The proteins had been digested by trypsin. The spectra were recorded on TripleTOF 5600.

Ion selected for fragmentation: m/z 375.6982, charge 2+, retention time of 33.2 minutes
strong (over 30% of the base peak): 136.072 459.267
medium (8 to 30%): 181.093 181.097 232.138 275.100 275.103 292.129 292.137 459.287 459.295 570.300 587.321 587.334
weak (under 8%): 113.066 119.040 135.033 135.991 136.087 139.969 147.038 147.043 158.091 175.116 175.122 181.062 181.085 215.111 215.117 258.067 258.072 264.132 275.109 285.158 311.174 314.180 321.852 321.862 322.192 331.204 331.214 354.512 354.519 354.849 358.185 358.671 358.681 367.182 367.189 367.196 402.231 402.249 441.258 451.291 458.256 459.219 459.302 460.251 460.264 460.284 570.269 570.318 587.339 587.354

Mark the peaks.
459.267 -> y5; 136.072 -> immonium Y; 292.129 -> b2; 570.300 -> y6-NH3; 232.138 -> y2; 275.103 -> b2-NH3; 587.321 -> y6; 367.182 -> parent-NH3(2+); 402.249 -> y4; 314.180 -> y3-NH3; 175.116 -> y1; 215.117 -> y2-NH3; 264.132 -> a2; 331.204 -> y3; 158.091 -> y1-NH3

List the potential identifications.
YQGAVGR 0.99

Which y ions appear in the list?
y1, y2, y3, y4, y5 and y6.